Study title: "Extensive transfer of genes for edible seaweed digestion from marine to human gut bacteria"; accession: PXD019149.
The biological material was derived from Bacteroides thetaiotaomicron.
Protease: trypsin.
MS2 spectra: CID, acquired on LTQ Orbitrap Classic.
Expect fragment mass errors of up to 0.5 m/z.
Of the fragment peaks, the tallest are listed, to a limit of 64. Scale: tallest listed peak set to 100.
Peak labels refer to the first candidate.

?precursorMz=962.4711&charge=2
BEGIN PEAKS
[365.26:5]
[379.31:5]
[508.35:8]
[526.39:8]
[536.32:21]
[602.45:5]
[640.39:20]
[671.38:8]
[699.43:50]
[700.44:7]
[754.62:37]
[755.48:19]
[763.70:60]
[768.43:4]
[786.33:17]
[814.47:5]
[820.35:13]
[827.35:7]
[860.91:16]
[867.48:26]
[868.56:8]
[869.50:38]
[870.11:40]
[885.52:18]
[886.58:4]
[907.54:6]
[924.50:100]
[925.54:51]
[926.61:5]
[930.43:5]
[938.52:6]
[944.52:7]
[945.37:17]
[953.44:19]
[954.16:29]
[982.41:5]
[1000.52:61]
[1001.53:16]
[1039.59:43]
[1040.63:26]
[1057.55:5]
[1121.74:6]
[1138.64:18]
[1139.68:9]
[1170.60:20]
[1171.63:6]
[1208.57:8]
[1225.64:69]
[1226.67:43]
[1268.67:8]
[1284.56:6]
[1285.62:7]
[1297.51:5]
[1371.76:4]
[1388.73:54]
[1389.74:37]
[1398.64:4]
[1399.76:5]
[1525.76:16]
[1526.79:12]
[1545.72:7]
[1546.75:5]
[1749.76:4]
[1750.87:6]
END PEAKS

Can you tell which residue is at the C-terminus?
Arginine [R].

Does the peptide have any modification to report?
None.

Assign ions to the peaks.
* 379.31 = y3
* 526.39 = y4
* 640.39 = y5
* 867.48 = y7
* 924.50 = y8
* 1039.59 = y9
* 1138.64 = y10
* 1225.64 = y11
* 1388.73 = y12
* 1525.76 = y13
* 763.70 = y13++
* 820.35 = y14++
* 869.50 = y15++
* 536.32 = b5
* 699.43 = b6
* 786.33 = b7
* 885.52 = b8
* 1000.52 = b9
* 1057.55 = b10
* 1170.60 = b11
* 1284.56 = b12
* 1398.64 = b13
* 1545.72 = b14
* 1749.76 = b16
* 907.54 = y8-NH3
* 1121.74 = y10-NH3
* 1208.57 = y11-NH3
* 1371.76 = y12-NH3
* 768.43 = b7-H2O
* 982.41 = b9-H2O
* 671.38 = a6
* 508.35 = a5 or y4-H2O
* 754.62 = y13-H2O++ or y6
* 953.44 = prec-H2O++
* 700.44 = b6 isotope
* 868.56 = y7 isotope
* 886.58 = b8 isotope
* 925.54 = y8 isotope
* 1001.53 = b9 isotope
* 1040.63 = y9 isotope
* 1139.68 = y10 isotope
* 1171.63 = b11 isotope
* 1226.67 = y11 isotope
* 1389.74 = y12 isotope
* 1399.76 = b13 isotope
* 1526.79 = y13 isotope
* 1546.75 = b14 isotope
* 1750.87 = b16 isotope

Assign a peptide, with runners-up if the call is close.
{"ADVLHYSVDGLNNFGFR": "99%"}

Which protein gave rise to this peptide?
Outer membrane protein beta-barrel domain-containing protein (BatF92_38220, A0A679HF33), residues 187 to 203 (other genes whose proteins hold it: 2).

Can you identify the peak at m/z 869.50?
The peak at m/z 869.50 is assigned to y15++, which represents the last 15 residues (VLHYSVDGLNNFGFR), charge 2+.

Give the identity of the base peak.
m/z: 924.50 | Ion: y8 | Description: the last 8 residues (GLNNFGFR), charge 1+